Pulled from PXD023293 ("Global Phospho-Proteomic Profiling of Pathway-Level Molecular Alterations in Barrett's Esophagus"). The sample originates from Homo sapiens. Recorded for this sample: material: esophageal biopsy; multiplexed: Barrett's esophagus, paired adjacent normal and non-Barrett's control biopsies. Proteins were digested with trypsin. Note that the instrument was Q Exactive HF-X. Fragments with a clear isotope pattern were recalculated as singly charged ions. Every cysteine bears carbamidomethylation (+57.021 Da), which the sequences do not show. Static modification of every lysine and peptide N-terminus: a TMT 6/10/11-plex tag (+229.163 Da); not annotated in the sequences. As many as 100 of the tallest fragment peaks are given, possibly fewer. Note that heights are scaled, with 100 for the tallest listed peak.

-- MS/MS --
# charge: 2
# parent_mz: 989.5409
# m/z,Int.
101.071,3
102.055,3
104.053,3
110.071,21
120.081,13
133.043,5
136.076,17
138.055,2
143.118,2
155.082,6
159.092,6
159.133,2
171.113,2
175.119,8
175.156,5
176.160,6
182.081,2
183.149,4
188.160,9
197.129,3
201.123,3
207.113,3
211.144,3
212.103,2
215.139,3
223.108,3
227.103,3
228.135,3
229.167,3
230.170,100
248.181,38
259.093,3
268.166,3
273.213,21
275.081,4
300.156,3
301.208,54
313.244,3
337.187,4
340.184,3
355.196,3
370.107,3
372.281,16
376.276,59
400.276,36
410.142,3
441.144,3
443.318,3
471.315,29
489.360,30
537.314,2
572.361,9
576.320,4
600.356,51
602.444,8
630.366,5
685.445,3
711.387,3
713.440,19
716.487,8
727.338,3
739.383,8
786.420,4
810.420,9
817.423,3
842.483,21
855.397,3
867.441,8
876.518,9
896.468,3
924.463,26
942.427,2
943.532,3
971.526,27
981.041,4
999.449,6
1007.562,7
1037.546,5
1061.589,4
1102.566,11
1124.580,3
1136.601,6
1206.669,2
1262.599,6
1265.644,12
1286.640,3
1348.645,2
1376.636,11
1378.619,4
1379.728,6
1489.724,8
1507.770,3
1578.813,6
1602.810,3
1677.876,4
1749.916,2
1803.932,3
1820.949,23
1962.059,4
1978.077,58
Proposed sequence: AVAEIEEMCNILK (99%)
Modified residues: only the fixed ones
Monoisotopic mass: 1977.0681 Da
Intensity explained: 66%
Backbone bonds with an ion: 12 of 12
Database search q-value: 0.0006
Source protein: Glycine amidinotransferase, mitochondrial (GATM, P50440)
Position in protein: 123-135
Precursor neutral mass: 1977.067 Da
Order taken from the database: none
Explained peaks: 376.276 is y1, 489.360 is y2, 602.444 is y3, 716.487 is y4, 876.518 is y5, 1007.562 is y6, 1136.601 is y7, 1265.644 is y8, 1507.770 is y10, 1578.813 is y11, 1677.876 is y12, 301.208 is b1, 400.276 is b2, 471.315 is b3, 600.356 is b4, 713.440 is b5, 842.483 is b6, 971.526 is b7, 1102.566 is b8, 1262.599 is b9, 1376.636 is b10, 1489.724 is b11, 1602.810 is b12, 273.213 is a1, 372.281 is a2, 443.318 is a3, 572.361 is a4, 685.445 is a5, 943.532 is a7, 1348.645 is a10, 1978.077 is parent, 143.118 is internal VA-28, 171.113 is internal VA, 228.135 is internal NI, 259.093 is internal EE, 275.081 is internal CN, 300.156 is internal VAE, 102.055 is imm E, 104.053 is imm M, 133.043 is imm C(cam), 230.170 is whole tag